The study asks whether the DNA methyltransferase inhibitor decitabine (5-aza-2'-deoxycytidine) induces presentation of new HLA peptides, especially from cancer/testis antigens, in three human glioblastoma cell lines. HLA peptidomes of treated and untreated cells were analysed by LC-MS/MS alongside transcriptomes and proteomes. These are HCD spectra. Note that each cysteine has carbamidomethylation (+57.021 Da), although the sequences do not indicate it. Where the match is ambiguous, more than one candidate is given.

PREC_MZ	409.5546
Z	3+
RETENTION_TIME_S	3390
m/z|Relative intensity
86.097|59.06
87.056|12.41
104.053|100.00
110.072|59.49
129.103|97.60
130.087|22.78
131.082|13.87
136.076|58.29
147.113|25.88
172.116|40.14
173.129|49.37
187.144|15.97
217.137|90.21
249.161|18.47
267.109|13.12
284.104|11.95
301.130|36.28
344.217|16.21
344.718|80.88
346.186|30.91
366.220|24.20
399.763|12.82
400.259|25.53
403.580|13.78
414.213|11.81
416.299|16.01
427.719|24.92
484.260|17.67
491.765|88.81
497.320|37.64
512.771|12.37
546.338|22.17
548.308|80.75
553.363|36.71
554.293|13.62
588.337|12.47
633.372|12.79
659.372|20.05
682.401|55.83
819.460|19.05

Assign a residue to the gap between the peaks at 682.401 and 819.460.
The step is 137.059; histidine (H) has residue mass 137.059 and matches it.

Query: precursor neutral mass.
From (m/z − 1.00728) × 3 we get 1225.642 Da.

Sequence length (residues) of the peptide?
It has 9 residues.

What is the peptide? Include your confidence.
MLYHEHLRK (99%)

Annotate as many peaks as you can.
{"y1": 147.113, "y3": 416.299, "y4": 553.363, "y5": 682.401, "y6": 819.460, "y7 2+": 491.765, "y8 2+": 548.308, "y1-H2O": 129.103, "y1-NH3": 130.087, "a2": 217.137, "int(HE)": 267.109, "int(YH)": 301.130, "int(LYH)": 414.213, "imm L/I": 86.097, "imm M": 104.053, "imm H": 110.072, "imm Y": 136.076}

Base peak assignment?
The annotation at m/z 104.053 is imm M, which stands for the immonium ion of methionine.